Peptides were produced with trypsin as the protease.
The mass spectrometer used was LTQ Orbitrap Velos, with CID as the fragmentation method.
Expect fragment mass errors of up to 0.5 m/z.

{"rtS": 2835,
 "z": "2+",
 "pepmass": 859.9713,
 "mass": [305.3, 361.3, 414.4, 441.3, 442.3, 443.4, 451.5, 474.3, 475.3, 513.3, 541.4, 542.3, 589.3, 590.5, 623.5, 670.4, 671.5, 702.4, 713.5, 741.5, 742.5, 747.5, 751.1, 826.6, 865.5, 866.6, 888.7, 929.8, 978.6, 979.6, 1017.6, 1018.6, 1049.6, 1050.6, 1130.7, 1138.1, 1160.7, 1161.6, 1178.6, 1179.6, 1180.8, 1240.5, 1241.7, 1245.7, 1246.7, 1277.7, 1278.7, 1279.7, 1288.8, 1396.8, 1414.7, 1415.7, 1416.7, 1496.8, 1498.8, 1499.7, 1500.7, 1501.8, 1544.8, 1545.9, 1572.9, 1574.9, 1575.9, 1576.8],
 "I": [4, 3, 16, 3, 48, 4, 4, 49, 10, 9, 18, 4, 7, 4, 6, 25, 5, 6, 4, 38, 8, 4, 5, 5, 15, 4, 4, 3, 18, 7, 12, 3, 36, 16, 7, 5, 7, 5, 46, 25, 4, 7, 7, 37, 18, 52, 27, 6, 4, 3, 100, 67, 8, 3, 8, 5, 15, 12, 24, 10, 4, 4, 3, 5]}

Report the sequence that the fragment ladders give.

At charge 2+, a precursor m/z of 859.9713 gives a neutral mass of 1717.928 Da.

Reading the y ions from the C-terminus, with water plus a proton (19.018) as the start:
y? 361.3: +342.3 = a gap, perhaps R + W
y? 474.3: +113.0 = L/I
y? 589.3: +115.0 = D
y? 702.4: +113.1 = L/I
y? 865.5: +163.1 = Y
y? 978.6: +113.1 = L/I
y? 1049.6: +71.0 = A
y? 1178.6: +129.0 = E
y? 1277.7: +99.1 = V
Final y -> MH+: 441.2 = H with the terminal +304.21

In the b series, reading runs from the N-terminus and begins at a proton (1.007):
b1 442.3: +441.3 = H with the terminal +304.21
b2 541.4: +99.1 = V
b3 670.4: +129.0 = E
b4 741.5: +71.1 = A
b6 1017.6: +276.1 = a gap, perhaps E + F, or E + M(+15.99), or L/I + Y
b7 1130.7: +113.1 = L/I
b8 1245.7: +115.0 = D
b? 1544.8: +299.1 = a gap, perhaps L/I + W
How far from the last b ion to MH+ minus water? 156.1 = R

Given the precursor mass, the b ion at 1544.8 and the y ion at 361.3 break bonds that are 186.2 apart: a gap, perhaps W, or A + D, or E + G, or S + V

What the steps support is (itraq8)-HVEALYLDL<186.2>R; they leave the rest open. Each L may be isoleucine.

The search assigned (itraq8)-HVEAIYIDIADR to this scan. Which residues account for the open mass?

186.2: AD, 186.064 by calculation
The whole peptide comes to 1717.931 Da, against 1717.928 measured.

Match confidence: near certain, 99%
Matched peaks:
| m/z | ion |
|---|---|
| 361.3 | y3+ |
| 414.4 | a1+ |
| 442.3 | b1+ |
| 443.4 | b1+ M+1 |
| 474.3 | y4+ |
| 475.3 | y4+ M+1 |
| 513.3 | a2+ |
| 541.4 | b2+ |
| 542.3 | b2+ M+1 |
| 589.3 | y5+ |
| 670.4 | b3+ |
| 671.5 | b3+ M+1 |
| 702.4 | y6+ |
| 713.5 | a4+ |
| 741.5 | b4+ |
| 742.5 | b4+ M+1 |
| 826.6 | a5+ |
| 865.5 | y7+ |
| 866.6 | y7+ M+1 |
| 978.6 | y8+ |
| 979.6 | y8+ M+1 |
| 1017.6 | b6+ |
| 1018.6 | b6+ M+1 |
| 1049.6 | y9+ |
| 1050.6 | y9+ M+1 |
| 1130.7 | b7+ |
| 1160.7 | y10-H2O+ |
| 1178.6 | y10+ |
| 1179.6 | y10+ M+1 |
| 1245.7 | b8+ |
| 1246.7 | b8+ M+1 |
| 1277.7 | y11+ |
| 1278.7 | y11+ M+1 |
| 1544.8 | b11+ |
| 1545.9 | b11+ M+1 |